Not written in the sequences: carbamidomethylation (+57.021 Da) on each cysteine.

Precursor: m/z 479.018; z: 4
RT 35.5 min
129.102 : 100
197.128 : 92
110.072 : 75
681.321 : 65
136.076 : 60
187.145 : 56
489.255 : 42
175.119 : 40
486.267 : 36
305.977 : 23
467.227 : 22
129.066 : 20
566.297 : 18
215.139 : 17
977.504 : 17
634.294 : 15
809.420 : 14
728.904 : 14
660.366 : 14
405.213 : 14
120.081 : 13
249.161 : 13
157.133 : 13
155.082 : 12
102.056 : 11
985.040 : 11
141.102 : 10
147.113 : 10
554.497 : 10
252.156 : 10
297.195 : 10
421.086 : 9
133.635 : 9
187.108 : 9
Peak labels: [(175.12, "y_1 +R"), (467.23, "y_3 +YE"), (566.30, "y_4 +V"), (681.32, "y_5 +D"), (809.42, "y_6 +K"), (405.21, "y_6^2+"), (977.50, "y_8 +PA"), (489.26, "y_8^2+"), (660.37, "y_11^2+ +TKL"), (728.90, "y_12^2+ +H"), (486.27, "y_12^3+"), (102.06, "a_1"), (215.14, "a_2"), (110.07, "H immonium"), (136.08, "Y immonium")]
Matches:
  EITIHTKLPAKDVYER, confident, 99%
Mods: none
Elemental formula: C86H141N23O26
Calculated mass: 1912.0418 Da
Intensity explained: 51%
Cleavages seen: 8 of 15
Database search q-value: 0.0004
From protein: Podocalyxin (PODXL, O00592)
Residues the ladder does not order: E1-I4, T6-L8, P9-A10, Y14-E15

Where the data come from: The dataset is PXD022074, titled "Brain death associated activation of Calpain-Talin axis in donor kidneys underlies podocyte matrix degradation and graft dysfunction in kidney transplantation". In terms of species, the sample is from Homo sapiens. Experimental condition: run type: fraction series; material: kidney cortex biopsy, pooled; fraction: gel slice 06. The proteins had been digested by trypsin. Recorded on Q Exactive HF.